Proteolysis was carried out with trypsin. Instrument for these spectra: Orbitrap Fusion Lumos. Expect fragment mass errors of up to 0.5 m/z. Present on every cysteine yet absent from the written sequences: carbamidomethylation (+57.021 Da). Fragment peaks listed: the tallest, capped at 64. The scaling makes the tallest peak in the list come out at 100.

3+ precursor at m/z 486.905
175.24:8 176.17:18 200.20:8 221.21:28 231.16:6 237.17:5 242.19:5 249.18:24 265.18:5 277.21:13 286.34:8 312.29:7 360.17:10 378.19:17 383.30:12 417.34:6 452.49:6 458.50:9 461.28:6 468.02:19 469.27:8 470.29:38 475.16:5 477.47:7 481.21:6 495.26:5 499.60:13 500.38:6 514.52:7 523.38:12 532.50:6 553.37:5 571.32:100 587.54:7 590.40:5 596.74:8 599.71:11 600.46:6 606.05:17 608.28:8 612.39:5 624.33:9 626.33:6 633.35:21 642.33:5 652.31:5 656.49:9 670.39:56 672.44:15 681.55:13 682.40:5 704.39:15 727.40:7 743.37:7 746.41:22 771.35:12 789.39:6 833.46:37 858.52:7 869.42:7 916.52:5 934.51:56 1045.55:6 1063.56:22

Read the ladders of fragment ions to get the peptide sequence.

From precursor m/z 486.905 and charge 3+, the neutral mass comes to 1457.693 Da.

Beginning at water plus a proton (19.018), read the y ions from the C-terminus:
y1 175.24: +156.22 = R
y2 312.29: +137.05 = H
y3 383.30: +71.01 = A
y4 470.29: +86.99 = S
y5 571.32: +101.03 = T
y6 670.39: +99.07 = V
y7 833.46: +163.07 = Y
y8 934.51: +101.05 = T
y9 1063.56: +129.05 = E
MH+ - last y ion: 395.14 = a gap, not read here

From the N-terminus, the b series, with one proton (1.007) as its origin:
b2 249.18: +248.17 = a gap that may be F + T, or M(+15.99) + T (this step gives no order)
b(n) 626.33: +377.15 = a gap, not read here
b(n) 789.39: +163.06 = Y

Between the cleavages of b 249.18 and y 1063.56, by the precursor mass: 146.97 = F

Sequence with mass gaps: {248.17}FETYVTSAHR.

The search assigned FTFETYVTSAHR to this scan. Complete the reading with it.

FT weighs 248.116, for the gap of 248.17.
Whole peptide: calculated 1457.694 Da, measured 1457.693.

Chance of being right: 0.99
Interpreted peaks: 175.24 (y1); 221.21 (a2); 231.16 (b2-18); 249.18 (b2); 286.34 (y5(2+)); 312.29 (y2); 378.19 (b3-18); 383.30 (y3); 417.34 (y7(2+)); 468.02 (y8(2+)); 470.29 (y4); 495.26 (b8(2+)); 523.38 (y9-18(2+)); 532.50 (y9(2+)); 553.37 (y5-18); 571.32 (y5); 606.05 (y10(2+)); 608.28 (b5-18); 626.33 (b5); 656.49 (y11(2+)); 670.39 (y6); 771.35 (b6-18); 789.39 (b6); 833.46 (y7); 916.52 (y8-18); 934.51 (y8); 1045.55 (y9-18); 1063.56 (y9)